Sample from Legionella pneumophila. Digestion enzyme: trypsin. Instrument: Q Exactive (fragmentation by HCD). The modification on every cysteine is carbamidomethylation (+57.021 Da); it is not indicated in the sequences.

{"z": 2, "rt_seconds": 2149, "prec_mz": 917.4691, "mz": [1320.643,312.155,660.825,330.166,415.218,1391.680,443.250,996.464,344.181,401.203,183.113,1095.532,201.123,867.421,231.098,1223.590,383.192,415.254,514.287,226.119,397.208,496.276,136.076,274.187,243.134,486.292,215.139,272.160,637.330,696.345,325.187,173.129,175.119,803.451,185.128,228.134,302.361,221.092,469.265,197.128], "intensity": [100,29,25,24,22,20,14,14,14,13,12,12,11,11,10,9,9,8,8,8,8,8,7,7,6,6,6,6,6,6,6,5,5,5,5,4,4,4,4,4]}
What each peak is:
- 175.119: y1
- 274.187: y2
- 637.330: y5
- 867.421: y7
- 996.464: y8
- 1095.532: y9
- 1223.590: y11
- 1320.643: y12
- 660.825: y12^2+
- 1391.680: y13
- 696.345: y13^2+
- 201.123: b2
- 330.166: b3
- 443.250: b4
- 514.287: b5
- 183.113: b2-18
- 312.155: b3-18
- 496.276: b5-18
- 173.129: a2
- 415.254: a4
- 486.292: a5
- 185.128: internal IA
- 215.139: internal EI-28
- 226.119: internal APG
- 228.134: internal GAV
- 231.098: internal TE
- 243.134: internal EI
- 325.187: internal PGAV
- 344.181: internal TEI
- 401.203: internal AVET
- 415.218: internal TEIA
Likeliest peptide: VTEIAPGAVETEFSEVR
Probability correct: 99%
PTMs: none; Error: +4.4 ppm; Share of listed intensity explained: 89%; Backbone bonds with an ion: 11 of 16; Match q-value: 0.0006; Precursor neutral mass: 1832.924 Da; Order not fixed by the main ion series: V1-T2, G7-A8, T11-E12, F13-E15